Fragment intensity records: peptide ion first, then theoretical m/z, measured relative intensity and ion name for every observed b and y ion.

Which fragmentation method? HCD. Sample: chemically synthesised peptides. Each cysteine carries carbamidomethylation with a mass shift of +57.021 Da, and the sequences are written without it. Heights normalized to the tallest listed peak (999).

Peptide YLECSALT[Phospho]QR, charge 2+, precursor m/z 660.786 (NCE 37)
mz=1044.4180 i=160 annotation=y8
mz=915.3754 i=130 annotation=y7
mz=755.3447 i=280 annotation=y6
mz=484.1915 i=100 annotation=y3
mz=406.1973 i=240 annotation=b3
mz=303.1775 i=719 annotation=y2
mz=277.1547 i=999 annotation=b2
mz=175.1190 i=549 annotation=y1

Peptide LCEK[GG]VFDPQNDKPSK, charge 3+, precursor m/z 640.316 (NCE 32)
mz=1274.6376 i=80 annotation=y11
mz=1175.5691 i=130 annotation=y10
mz=1028.5007 i=120 annotation=y9
mz=1006.4662 i=130 annotation=b7
mz=913.4738 i=809 annotation=y8
mz=903.4280 i=140 annotation=y14++
mz=891.4393 i=80 annotation=b6
mz=823.4127 i=80 annotation=y13++
mz=816.4210 i=150 annotation=y7
mz=758.8914 i=100 annotation=y12++
mz=744.3709 i=180 annotation=b5
mz=688.3624 i=350 annotation=y6
mz=645.3025 i=140 annotation=b4
mz=637.8224 i=40 annotation=y11++
mz=588.2882 i=90 annotation=y10++
mz=574.3195 i=50 annotation=y5
mz=514.7540 i=30 annotation=y9++
mz=459.2926 i=180 annotation=y4
mz=457.2405 i=999 annotation=y8++
mz=403.1646 i=60 annotation=b3
mz=331.1976 i=390 annotation=y3
mz=274.1220 i=230 annotation=b2
mz=234.1448 i=80 annotation=y2
mz=147.1128 i=160 annotation=y1

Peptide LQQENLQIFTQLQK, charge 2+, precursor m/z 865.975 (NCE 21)
mz=1584.8380 i=70 annotation=b13
mz=1489.8009 i=380 annotation=y12
mz=1456.7794 i=90 annotation=b12
mz=1361.7423 i=260 annotation=y11
mz=1343.6954 i=80 annotation=b11
mz=1232.6997 i=290 annotation=y10
mz=1215.6368 i=90 annotation=b10
mz=1118.6569 i=220 annotation=y9
mz=1114.5891 i=140 annotation=b9
mz=1005.5728 i=679 annotation=y8
mz=967.5208 i=320 annotation=b8
mz=877.5142 i=609 annotation=y7
mz=854.4366 i=240 annotation=b7
mz=809.4334 i=160 annotation=y13++
mz=764.4301 i=999 annotation=y6
mz=745.4041 i=909 annotation=y12++
mz=726.3781 i=430 annotation=b6
mz=617.3617 i=559 annotation=y5
mz=613.2940 i=180 annotation=b5
mz=516.3140 i=270 annotation=y4
mz=499.2511 i=210 annotation=b4
mz=388.2554 i=340 annotation=y3
mz=370.2085 i=280 annotation=b3
mz=275.1714 i=250 annotation=y2
mz=242.1499 i=679 annotation=b2
mz=147.1128 i=210 annotation=y1

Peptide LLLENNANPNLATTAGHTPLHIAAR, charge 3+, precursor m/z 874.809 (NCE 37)
mz=1740.9503 i=110 annotation=y17
mz=1643.8976 i=40 annotation=y16
mz=1529.8547 i=80 annotation=y15
mz=1416.7706 i=260 annotation=y14
mz=1345.7335 i=360 annotation=y13
mz=1244.6858 i=240 annotation=y12
mz=1143.6382 i=280 annotation=y11
mz=1077.5618 i=30 annotation=y21++
mz=1072.6011 i=430 annotation=y10
mz=1020.5403 i=20 annotation=y20++
mz=1015.5796 i=210 annotation=y9
mz=963.5189 i=50 annotation=y19++
mz=928.0003 i=60 annotation=y18++
mz=882.4680 i=20 annotation=b8
mz=878.5207 i=350 annotation=y8
mz=870.9788 i=450 annotation=y17++
mz=822.4525 i=70 annotation=y16++
mz=777.4730 i=849 annotation=y7
mz=768.4250 i=20 annotation=b7
mz=765.4310 i=80 annotation=y15++
mz=708.8890 i=120 annotation=y14++
mz=697.3879 i=20 annotation=b6
mz=680.4202 i=20 annotation=y6
mz=673.3704 i=90 annotation=y13++
mz=622.8466 i=40 annotation=y12++
mz=572.3227 i=40 annotation=y11++
mz=567.3362 i=160 annotation=y5
mz=536.8041 i=20 annotation=y10++
mz=469.3021 i=40 annotation=b4
mz=439.7640 i=20 annotation=y8++
mz=430.2773 i=140 annotation=y4
mz=340.2595 i=110 annotation=b3
mz=317.1932 i=230 annotation=y3
mz=246.1561 i=100 annotation=y2
mz=227.1754 i=999 annotation=b2
mz=175.1190 i=240 annotation=y1

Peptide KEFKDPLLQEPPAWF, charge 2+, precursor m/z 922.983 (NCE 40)
mz=1228.6572 i=70 annotation=b10
mz=1100.5775 i=20 annotation=y9
mz=1099.6146 i=60 annotation=b9
mz=971.5560 i=120 annotation=b8
mz=858.4720 i=80 annotation=b7
mz=745.3879 i=50 annotation=b6
mz=648.3351 i=170 annotation=b5
mz=617.3082 i=999 annotation=y5
mz=614.8323 i=20 annotation=b10++
mz=533.3082 i=170 annotation=b4
mz=520.2554 i=330 annotation=y4
mz=486.2816 i=20 annotation=b8++
mz=429.7396 i=30 annotation=b7++
mz=423.2027 i=30 annotation=y3
mz=405.2133 i=170 annotation=b3
mz=352.1656 i=380 annotation=y2
mz=258.1448 i=40 annotation=b2
mz=166.0863 i=40 annotation=y1

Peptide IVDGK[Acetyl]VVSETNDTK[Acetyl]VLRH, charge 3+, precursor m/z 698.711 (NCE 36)
mz=1539.8125 i=300 annotation=y13
mz=1440.7441 i=370 annotation=y12
mz=1341.6757 i=999 annotation=y11
mz=1254.6437 i=320 annotation=y10
mz=1125.6011 i=579 annotation=y9
mz=1024.5535 i=280 annotation=y8
mz=910.5105 i=130 annotation=y7
mz=795.4835 i=629 annotation=y6
mz=720.8757 i=200 annotation=y12++
mz=694.4359 i=210 annotation=y5
mz=671.3415 i=320 annotation=y11++
mz=563.3042 i=130 annotation=y9++
mz=524.3303 i=230 annotation=y4
mz=425.2619 i=260 annotation=y3
mz=398.2454 i=80 annotation=y6++
mz=312.1779 i=130 annotation=y2
mz=213.1598 i=390 annotation=b2
mz=156.0768 i=320 annotation=y1

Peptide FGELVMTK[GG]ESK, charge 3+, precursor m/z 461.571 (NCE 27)
mz=1049.5659 i=50 annotation=y8
mz=936.4819 i=200 annotation=y7
mz=837.4135 i=859 annotation=y6
mz=706.3730 i=999 annotation=y5
mz=677.3327 i=70 annotation=b6
mz=618.3187 i=90 annotation=y10++
mz=605.3253 i=490 annotation=y4
mz=589.8079 i=60 annotation=y9++
mz=546.2922 i=300 annotation=b5
mz=525.2866 i=80 annotation=y8++
mz=468.7446 i=50 annotation=y7++
mz=447.2238 i=450 annotation=b4
mz=419.2104 i=220 annotation=y6++
mz=363.1874 i=190 annotation=y3
mz=353.6901 i=170 annotation=y5++
mz=334.1397 i=509 annotation=b3
mz=303.1663 i=20 annotation=y4++
mz=234.1448 i=260 annotation=y2
mz=205.0972 i=290 annotation=b2
mz=147.1128 i=120 annotation=y1

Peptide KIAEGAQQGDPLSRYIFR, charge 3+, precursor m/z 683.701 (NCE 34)
mz=1051.6047 i=70 annotation=y8
mz=998.4902 i=60 annotation=b10
mz=960.9999 i=180 annotation=y17++
mz=904.4579 i=480 annotation=y16++
mz=883.4632 i=80 annotation=b9
mz=868.9394 i=90 annotation=y15++
mz=826.4418 i=10 annotation=b8
mz=804.4181 i=220 annotation=y14++
mz=775.9073 i=30 annotation=y13++
mz=740.3888 i=40 annotation=y12++
mz=698.3832 i=20 annotation=b7
mz=676.3595 i=40 annotation=y11++
mz=612.3302 i=30 annotation=y10++
mz=598.3348 i=30 annotation=y4
mz=570.3246 i=20 annotation=b6
mz=526.3060 i=999 annotation=y8++
mz=442.2660 i=10 annotation=b4
mz=435.2714 i=10 annotation=y3
mz=322.1874 i=20 annotation=y2
mz=313.2234 i=20 annotation=b3
mz=242.1863 i=40 annotation=b2
mz=175.1190 i=190 annotation=y1